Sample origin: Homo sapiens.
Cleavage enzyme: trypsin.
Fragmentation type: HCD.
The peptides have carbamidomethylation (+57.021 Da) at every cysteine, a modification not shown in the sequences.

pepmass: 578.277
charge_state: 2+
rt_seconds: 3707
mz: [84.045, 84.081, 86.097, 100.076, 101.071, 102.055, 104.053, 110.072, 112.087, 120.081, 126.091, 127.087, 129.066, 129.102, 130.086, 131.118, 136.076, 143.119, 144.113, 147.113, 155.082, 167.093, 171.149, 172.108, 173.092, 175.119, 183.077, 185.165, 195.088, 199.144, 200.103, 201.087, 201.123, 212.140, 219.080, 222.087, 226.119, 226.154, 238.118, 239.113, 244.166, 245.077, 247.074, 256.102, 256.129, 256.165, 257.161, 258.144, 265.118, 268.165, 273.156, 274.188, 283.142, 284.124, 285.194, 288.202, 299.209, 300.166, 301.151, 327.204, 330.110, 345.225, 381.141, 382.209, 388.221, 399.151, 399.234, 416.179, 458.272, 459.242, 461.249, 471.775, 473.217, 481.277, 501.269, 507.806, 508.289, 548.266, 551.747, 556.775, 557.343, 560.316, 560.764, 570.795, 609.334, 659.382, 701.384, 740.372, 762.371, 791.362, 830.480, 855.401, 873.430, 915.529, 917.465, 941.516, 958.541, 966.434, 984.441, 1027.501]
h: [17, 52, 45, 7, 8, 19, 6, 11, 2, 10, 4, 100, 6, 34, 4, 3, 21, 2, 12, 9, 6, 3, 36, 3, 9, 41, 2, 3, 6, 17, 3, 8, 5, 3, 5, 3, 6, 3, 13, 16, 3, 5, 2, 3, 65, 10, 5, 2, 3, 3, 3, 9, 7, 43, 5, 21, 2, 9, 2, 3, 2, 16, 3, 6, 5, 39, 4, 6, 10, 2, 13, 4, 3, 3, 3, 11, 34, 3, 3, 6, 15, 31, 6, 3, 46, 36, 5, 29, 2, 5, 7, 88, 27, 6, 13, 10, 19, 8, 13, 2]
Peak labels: 84.045 = imm. E-H2O; 84.081 = imm. K-NH3; 102.055 = imm. E; 104.053 = imm. M; 112.087 = imm. R-NH3; 136.076 = imm. Y; 144.113 = a1; 172.108 = b1; 175.119 = y1; 257.161 = y2-NH3; 273.156 = a2; 274.188 = y2; 283.142 = b2-H2O; 284.124 = b2-NH3; 301.151 = b2; 345.225 = y3; 399.151 = b3-NH3; 416.179 = b3; 508.289 = y4; 609.334 = y5; 740.372 = y6; 855.401 = y7; 966.434 = y8-H2O; 984.441 = y8
First choice: [Carbamyl]-KEDMTYAVR, firm
Modifications: carbamylation on the N-terminus
Formula: C48H78N14O17S
Theoretical neutral mass: 1154.5390 Da
Matched intensity: 40%
Protein: Serine/arginine-rich splicing factor 1 (SRSF1, Q07955)
Organism: Homo sapiens
Precursor neutral mass: 1154.539 Da
Order taken from the database: none